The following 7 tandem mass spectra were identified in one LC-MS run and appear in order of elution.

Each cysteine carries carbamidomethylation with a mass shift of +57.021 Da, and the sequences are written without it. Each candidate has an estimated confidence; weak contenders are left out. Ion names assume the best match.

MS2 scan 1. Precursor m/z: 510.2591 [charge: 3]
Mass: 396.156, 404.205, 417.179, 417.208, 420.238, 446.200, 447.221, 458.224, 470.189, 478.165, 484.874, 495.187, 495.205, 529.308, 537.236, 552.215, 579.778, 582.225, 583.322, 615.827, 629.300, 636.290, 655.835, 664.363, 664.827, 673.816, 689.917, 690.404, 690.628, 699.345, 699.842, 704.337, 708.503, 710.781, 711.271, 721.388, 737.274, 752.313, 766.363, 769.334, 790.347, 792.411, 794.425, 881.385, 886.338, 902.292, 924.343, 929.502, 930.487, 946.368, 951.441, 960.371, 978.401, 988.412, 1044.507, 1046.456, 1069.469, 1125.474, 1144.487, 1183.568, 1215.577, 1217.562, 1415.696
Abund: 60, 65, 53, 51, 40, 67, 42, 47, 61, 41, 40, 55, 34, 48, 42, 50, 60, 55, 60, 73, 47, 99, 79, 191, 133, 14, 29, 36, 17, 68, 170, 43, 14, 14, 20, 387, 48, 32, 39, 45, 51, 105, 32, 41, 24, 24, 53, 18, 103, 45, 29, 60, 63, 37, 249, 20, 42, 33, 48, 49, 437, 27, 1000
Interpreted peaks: 664.363 = y5 | 721.388 = y6 | 792.411 = y7 | 929.502 = y8 | 1044.507 = y9 | 579.778 = y10²⁺ | 1215.577 = y11 | 664.827 = y12²⁺ | 1415.696 = y13 | 655.835 = y12-H2O²⁺ | 699.345 = y13-H2O²⁺ | 699.842 = y13-NH3²⁺
Ranking:
  ISIGNDHAGPEYKK | 90%

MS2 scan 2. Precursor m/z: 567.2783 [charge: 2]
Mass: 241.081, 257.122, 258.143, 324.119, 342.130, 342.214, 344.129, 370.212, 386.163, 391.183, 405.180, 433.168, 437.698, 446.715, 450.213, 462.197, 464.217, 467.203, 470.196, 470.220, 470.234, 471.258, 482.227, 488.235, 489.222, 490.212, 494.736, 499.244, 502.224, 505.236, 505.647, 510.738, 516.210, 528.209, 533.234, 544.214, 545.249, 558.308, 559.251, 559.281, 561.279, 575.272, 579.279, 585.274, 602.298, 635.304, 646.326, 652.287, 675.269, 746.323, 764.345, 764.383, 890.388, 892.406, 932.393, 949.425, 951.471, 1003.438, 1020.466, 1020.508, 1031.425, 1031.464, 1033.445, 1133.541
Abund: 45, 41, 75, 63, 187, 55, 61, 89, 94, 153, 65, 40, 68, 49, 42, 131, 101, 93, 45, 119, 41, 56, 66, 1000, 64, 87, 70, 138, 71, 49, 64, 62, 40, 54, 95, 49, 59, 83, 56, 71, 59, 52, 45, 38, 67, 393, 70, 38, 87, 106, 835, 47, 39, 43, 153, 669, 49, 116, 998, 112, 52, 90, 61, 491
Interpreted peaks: 391.183 = y3 | 488.235 = y4 | 635.304 = y5 | 764.345 = y6 | 892.406 = y7 | 949.425 = y8 | 1020.466 = y9 | 510.738 = y9²⁺ | 370.212 = b4 | 499.244 = b5 | 646.326 = b6 | 258.143 = y2-H2O | 470.220 = y4-H2O | 437.698 = y7-H2O²⁺ | 932.393 = y8-NH3 | 1003.438 = y9-NH3 | 502.224 = y9-NH3²⁺ | 482.227 = b5-NH3 | 342.214 = a4 | 471.258 = a5 | 324.119 = internal PDE-H2O | 342.130 = internal PDE | 405.180 = internal QEF | 462.197 = internal GQEF
Ranking:
  IAGQEFPDEK | 99%

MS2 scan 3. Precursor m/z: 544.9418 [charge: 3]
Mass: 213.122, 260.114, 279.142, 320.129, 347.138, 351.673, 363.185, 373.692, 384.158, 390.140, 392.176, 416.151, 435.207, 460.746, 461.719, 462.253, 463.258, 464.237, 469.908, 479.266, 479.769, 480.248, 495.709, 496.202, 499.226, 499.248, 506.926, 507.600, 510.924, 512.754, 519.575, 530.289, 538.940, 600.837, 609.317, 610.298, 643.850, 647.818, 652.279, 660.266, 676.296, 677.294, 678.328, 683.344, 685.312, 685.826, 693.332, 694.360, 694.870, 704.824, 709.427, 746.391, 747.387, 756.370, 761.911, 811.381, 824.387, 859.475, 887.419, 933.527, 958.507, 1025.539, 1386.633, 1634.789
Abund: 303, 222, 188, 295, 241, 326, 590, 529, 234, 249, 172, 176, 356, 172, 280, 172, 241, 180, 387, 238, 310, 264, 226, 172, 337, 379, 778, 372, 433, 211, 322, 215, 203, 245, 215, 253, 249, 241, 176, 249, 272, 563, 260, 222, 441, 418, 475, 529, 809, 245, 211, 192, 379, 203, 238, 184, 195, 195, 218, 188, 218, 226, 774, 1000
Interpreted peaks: 363.185 = y3 | 462.253 = y4 | 609.317 = y5 | 746.391 = y6 | 373.692 = y6²⁺ | 859.475 = y7 | 643.850 = y11²⁺ | 694.360 = y12²⁺ | 506.926 = y13³⁺ | 347.138 = b3 | 677.294 = b6 | 887.419 = b8 | 512.754 = b9²⁺ | 693.332 = b12²⁺ | 660.266 = b6-NH3 | 435.207 = b8-H2O²⁺ | 538.940 = p-H2O³⁺ | 320.129 = internal MTS | 499.226 = internal HFVD
Ranking:
  NMTSKDPLHFVDTK | 99%

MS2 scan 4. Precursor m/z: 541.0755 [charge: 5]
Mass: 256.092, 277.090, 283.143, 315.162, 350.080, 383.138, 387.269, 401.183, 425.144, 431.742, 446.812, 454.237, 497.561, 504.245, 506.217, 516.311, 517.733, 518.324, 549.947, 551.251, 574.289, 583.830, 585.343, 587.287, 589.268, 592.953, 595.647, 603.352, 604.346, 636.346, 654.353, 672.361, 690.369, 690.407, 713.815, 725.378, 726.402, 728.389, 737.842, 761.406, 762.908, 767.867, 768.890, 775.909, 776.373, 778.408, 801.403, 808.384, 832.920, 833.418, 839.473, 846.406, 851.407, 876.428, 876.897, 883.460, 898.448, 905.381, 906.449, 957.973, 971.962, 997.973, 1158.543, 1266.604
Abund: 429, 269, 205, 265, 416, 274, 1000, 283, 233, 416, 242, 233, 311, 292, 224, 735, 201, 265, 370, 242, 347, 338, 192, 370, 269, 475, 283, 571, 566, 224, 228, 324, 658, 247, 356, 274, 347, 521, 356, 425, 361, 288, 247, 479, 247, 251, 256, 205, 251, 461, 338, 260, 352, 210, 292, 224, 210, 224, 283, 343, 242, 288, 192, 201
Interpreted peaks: 387.269 = y3 | 516.311 = y4 | 603.352 = y5 | 690.369 = y6 | 761.406 = y7 | 832.920 = b15²⁺ | 906.449 = b16²⁺ | 585.343 = y5-H2O | 672.361 = y6-H2O | 997.973 = b18-NH3²⁺ | 315.162 = internal KEG | 833.418 = b15²⁺+i
Ranking:
  IKEGIDDAKHNLQDSFEASSEVLR | 90%

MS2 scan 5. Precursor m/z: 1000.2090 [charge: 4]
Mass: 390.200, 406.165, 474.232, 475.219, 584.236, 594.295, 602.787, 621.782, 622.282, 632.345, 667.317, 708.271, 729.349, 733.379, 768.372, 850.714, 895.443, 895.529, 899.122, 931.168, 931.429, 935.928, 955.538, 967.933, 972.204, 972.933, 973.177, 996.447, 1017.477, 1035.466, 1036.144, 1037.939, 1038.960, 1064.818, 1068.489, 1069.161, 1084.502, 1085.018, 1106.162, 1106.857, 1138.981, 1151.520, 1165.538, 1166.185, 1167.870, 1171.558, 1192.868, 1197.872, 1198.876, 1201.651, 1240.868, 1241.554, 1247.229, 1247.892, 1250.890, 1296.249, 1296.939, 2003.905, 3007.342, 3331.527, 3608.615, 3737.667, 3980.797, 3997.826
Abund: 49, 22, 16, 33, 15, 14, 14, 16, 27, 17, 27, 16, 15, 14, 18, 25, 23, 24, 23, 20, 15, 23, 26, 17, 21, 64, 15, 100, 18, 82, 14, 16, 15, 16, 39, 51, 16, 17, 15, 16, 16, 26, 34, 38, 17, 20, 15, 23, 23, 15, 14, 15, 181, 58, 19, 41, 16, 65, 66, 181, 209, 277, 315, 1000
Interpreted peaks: 632.345 = y5 | 602.787 = y9²⁺ | 1037.939 = y17²⁺ | 1035.466 = y26³⁺ | 1068.489 = y27³⁺ | 3331.527 = y28 | 390.200 = b3 | 667.317 = b5 | 1084.502 = b27³⁺ | 1165.538 = b29³⁺ | 3608.615 = b30 | 3737.667 = b31 | 729.349 = y6-H2O | 3997.826 = p
Ranking:
  LFENYQVVDLNTETKENETHCTGAFFYDKNENK | 90%

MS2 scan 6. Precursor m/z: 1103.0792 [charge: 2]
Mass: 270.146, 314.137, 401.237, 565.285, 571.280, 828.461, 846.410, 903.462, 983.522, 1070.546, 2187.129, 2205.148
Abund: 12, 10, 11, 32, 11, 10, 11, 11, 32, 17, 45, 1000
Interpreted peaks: 565.285 = y4 | 983.522 = y8 | 1070.546 = y9 | 846.410 = y14²⁺ | 401.237 = b4
Ranking:
  TVLSLQTQTYSPHALWGFR | 90%

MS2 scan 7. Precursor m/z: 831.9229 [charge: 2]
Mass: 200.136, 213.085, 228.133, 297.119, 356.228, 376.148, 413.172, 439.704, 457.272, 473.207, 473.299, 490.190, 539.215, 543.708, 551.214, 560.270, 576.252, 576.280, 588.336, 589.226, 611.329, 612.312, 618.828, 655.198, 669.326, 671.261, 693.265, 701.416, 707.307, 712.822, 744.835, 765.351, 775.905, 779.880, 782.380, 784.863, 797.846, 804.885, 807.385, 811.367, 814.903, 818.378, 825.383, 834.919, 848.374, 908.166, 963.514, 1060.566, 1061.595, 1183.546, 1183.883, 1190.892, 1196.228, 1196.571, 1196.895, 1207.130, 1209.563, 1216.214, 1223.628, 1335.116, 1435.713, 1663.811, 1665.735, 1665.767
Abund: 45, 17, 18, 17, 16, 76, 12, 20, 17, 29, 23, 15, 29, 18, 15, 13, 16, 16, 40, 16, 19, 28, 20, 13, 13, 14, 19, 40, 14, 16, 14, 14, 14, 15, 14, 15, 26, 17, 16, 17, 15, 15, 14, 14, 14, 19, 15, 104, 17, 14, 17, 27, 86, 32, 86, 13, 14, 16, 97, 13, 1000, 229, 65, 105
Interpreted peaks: 473.299 = y4 | 588.336 = y5 | 701.416 = y6 | 963.514 = y8 | 1060.566 = y9 | 1223.628 = y10 | 612.312 = y10²⁺ | 1435.713 = y12 | 228.133 = b2 | 356.228 = y3-H2O | 200.136 = a2 | 213.085 = internal PD | 376.148 = internal PDY
Ranking:
  NIPDYPDFLDVQVK | 99%

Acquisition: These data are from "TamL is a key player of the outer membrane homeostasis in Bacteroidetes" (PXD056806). Origin (species): Flavobacterium johnsoniae. Conditions of this sample: medium: CYE medium. Proteolysis was carried out with trypsin. MS/MS acquired on timsTOF Pro.